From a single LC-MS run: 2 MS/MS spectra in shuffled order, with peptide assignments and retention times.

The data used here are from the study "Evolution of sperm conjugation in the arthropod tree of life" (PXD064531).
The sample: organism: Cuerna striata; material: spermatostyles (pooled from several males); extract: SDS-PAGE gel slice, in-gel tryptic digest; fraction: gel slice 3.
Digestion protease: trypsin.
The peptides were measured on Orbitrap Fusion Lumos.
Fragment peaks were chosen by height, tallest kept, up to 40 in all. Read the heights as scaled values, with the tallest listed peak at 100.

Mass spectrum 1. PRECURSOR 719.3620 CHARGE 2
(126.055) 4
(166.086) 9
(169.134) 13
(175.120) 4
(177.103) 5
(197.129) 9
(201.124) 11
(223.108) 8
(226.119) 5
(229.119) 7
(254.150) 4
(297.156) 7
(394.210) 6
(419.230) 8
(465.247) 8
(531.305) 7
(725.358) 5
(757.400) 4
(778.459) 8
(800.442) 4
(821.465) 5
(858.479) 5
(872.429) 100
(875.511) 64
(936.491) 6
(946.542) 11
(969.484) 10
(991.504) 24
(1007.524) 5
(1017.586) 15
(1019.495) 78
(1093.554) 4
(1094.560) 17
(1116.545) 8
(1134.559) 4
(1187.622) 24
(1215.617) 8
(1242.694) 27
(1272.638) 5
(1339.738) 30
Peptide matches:
#1 FGVARPEDFPVGF [firm, 99%]
Matched peaks: y1 +F 166.086, y2 +G 223.108, y4 +PV 419.230, y10 1134.559, b5 531.305, b7 +PE 757.400, b8 +D 872.429, b9 +F 1019.495, b10 +P 1116.545, b11 +V 1215.617, b12 +G 1272.638, a2 177.103, a9 991.504, a11 1187.622, PV-CO internal 169.134, PV internal 197.129, PVG internal 254.150
RT (min): 95.1

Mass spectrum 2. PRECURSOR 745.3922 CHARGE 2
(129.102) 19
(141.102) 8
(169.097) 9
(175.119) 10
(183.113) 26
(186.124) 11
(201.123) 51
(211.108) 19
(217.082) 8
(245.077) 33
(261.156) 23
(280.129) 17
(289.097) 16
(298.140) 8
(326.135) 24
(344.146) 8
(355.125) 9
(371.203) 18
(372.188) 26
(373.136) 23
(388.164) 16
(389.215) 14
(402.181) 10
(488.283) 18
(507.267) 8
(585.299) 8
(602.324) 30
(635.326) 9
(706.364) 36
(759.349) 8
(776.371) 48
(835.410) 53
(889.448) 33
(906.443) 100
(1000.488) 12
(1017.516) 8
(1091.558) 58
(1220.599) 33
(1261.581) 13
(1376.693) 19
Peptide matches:
#1 IGVEK(cam)AEAQNFAR [good, 90%]
Matched peaks: y1 +R 175.119, y4 +NFA 507.267, y5 +Q 635.326, y6 +A 706.364, y7 +E 835.410, y8 +A 906.443, y9 +K(cam) 1091.558, y10 +E 1220.599, y12 +GV 1376.693
RT (min): 45.7